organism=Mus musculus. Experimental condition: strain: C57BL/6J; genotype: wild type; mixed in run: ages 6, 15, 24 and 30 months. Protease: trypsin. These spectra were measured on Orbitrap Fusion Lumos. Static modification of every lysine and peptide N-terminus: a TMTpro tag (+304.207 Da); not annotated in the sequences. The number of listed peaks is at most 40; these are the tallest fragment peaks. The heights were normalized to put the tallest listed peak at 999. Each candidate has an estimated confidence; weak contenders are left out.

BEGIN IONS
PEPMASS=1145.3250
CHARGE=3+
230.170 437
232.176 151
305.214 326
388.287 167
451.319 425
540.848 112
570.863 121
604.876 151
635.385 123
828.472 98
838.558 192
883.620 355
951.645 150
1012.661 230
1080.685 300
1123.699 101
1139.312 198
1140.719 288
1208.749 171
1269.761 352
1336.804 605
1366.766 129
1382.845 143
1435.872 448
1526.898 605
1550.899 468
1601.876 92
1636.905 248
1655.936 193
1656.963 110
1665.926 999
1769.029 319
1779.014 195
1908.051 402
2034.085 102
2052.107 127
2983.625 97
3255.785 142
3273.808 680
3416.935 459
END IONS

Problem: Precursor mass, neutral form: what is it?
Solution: In daltons, 3432.953, from (m/z − 1.00728) × 3.

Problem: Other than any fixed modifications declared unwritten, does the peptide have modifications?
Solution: No, none.

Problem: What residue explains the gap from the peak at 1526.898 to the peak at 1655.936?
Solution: Gap of 129.038 observed, consistent with residue mass 129.043 for glutamate (E).

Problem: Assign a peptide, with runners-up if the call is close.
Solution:
- TKLEQQVDDLEGSLEQEKK, 99%

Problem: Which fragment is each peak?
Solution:
1665.926 → b9
1526.898 → y8
1336.804 → b6
1550.899 → b8
1435.872 → b7
451.319 → y1
1908.051 → b11
883.620 → y2
1269.761 → y5
305.214 → intact tag
1769.029 → y10
1080.685 → b4
1140.719 → y4
1012.661 → y3
1139.312 → parent-H2O 3+
1779.014 → b10
1655.936 → y9
838.558 → b2
1208.749 → b5
604.876 → b5 2+
951.645 → b3
1382.845 → y6
2052.107 → b13
635.385 → y5 2+
570.863 → y4 2+
540.848 → b4 2+
2034.085 → b13-H2O
1123.699 → y4-NH3
828.472 → y9 2+
2983.625 → b18

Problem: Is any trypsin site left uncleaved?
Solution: Yes: after K2 and K18 (2 in all).

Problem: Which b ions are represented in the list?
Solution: b2, b3, b4, b5, b6, b7, b8, b9, b10, b11, b13 and b18.

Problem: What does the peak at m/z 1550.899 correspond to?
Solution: The peak at m/z 1550.899 comes from b8, that is, the first 8 residues (TKLEQQVD), charge 1+.

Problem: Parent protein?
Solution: Myosin-4 (Myh4, Q5SX39), residues 1029 to 1047 (not unique: other genes encoding it, 1).